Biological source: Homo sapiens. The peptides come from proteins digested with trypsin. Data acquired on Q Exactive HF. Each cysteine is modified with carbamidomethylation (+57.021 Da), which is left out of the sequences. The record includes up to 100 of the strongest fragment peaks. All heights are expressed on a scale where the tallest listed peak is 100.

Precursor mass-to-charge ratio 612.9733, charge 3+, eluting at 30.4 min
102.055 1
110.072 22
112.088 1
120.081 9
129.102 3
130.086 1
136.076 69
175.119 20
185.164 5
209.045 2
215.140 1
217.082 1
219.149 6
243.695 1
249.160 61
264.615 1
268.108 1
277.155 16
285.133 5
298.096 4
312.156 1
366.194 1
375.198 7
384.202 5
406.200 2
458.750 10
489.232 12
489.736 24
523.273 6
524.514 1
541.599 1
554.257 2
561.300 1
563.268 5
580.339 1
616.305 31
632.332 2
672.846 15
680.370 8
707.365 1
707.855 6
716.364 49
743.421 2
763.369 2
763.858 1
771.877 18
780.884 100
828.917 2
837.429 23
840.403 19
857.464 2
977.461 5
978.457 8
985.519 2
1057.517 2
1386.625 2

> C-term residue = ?
It is arginine (R).

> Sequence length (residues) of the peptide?
Its length is 15 residues.

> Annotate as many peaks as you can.
175.119 y1 +R | 375.198 y3 +AE | 632.332 y5 +KE | 458.750 y7(2+) +QR | 523.273 y8(2+) +E | 616.305 y10(2+) +GE | 672.846 y11(2+) +L | 716.364 y12(2+) +S | 780.884 y13(2+) +E | 837.429 y14(2+) +L | 277.155 b2 +YL | 406.200 b3 +E | 707.365 y12-18(2+) | 707.855 y12-17(2+) | 771.877 y13-18(2+) | 828.917 y14-17(2+) | 249.160 a2 | 217.082 ES internal | 102.055 immonium E | 112.088 immonium R-17 | 136.076 immonium Y

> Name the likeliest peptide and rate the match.
YLESLGEEQRKEAER, secure, 99%

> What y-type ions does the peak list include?
y1, y3, y5, y7, y8, y10, y11, y12, y13 and y14.

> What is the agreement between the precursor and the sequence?
By calculation the m/z is 612.9744, which means an error of -1.8 ppm.

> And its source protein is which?
Nucleobindin-1 (NUCB1, Q02818), residues 190 to 204.